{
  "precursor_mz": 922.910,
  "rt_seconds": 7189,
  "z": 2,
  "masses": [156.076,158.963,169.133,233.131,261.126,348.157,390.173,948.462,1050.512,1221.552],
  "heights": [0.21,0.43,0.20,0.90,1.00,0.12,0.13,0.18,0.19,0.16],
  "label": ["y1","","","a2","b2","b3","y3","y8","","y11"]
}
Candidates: {"M[Oxidation]LSFEGDTGPYLQYAH": "90%"}
PTMs: oxidation on M1 | Molecular formula: C83H117N19O27S | Bonds covered: 6 of 15 | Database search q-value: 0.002 | Protein: Arginine--tRNA ligase, cytoplasmic (YDR341C, Q05506) | Position in protein: 478-493 | Observed mass: 1843.805 Da

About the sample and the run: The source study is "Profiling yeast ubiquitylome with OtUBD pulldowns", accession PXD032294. Sample source (organism): Saccharomyces cerevisiae. Sample conditions: material: whole cell lysate, affinity pulldown eluate; medium: YPD; time: mid-exponential phase. For digestion, trypsin was used. Instrument | Q Exactive.